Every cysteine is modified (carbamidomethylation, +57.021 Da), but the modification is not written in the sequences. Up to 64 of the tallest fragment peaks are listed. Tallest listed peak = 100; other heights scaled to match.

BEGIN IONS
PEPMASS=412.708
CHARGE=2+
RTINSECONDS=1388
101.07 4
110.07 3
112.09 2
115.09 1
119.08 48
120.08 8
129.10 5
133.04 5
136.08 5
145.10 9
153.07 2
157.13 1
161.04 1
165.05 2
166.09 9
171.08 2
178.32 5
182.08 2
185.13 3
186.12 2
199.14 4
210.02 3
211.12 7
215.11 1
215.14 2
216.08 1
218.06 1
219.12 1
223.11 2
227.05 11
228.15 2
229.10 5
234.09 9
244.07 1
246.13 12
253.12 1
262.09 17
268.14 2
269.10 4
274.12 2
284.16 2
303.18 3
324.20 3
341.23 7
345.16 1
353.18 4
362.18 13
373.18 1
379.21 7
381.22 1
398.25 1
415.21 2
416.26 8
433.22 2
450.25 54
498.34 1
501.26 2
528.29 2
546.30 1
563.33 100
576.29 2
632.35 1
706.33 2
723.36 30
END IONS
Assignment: TCLARGF (prob. 0.99)
PTMs: only the fixed ones
Calculated mass: 823.4011 Da
Explained intensity: 64%
Cleavages seen: 6 of 6
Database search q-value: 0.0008
Peaks accounted for: [(112.09, "imm R-NH3"), (120.08, "imm F"), (133.04, "imm C(cam)"), (157.13, "LA-CO internal"), (166.09, "y1"), (185.13, "LA internal"), (223.11, "y2"), (228.15, "AR internal"), (234.09, "a2"), (244.07, "b2-H2O"), (246.13, "CL-CO internal"), (262.09, "b2"), (274.12, "CL internal"), (341.23, "LAR internal"), (345.16, "CLA internal"), (362.18, "y6++"), (379.21, "y3"), (398.25, "LARG internal"), (433.22, "y4-NH3"), (450.25, "y4"), (501.26, "CLAR internal"), (546.30, "y5-NH3"), (563.33, "y5"), (706.33, "y6-NH3"), (723.36, "y6")]

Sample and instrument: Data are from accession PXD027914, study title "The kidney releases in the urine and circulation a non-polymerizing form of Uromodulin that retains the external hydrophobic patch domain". Species of origin: Homo sapiens. Recorded for this sample: method: Orbitrap Fusion Lumos, chymotrypsin digest, EThcD. Digestion was done with chymotrypsin. Frag. method: HCD.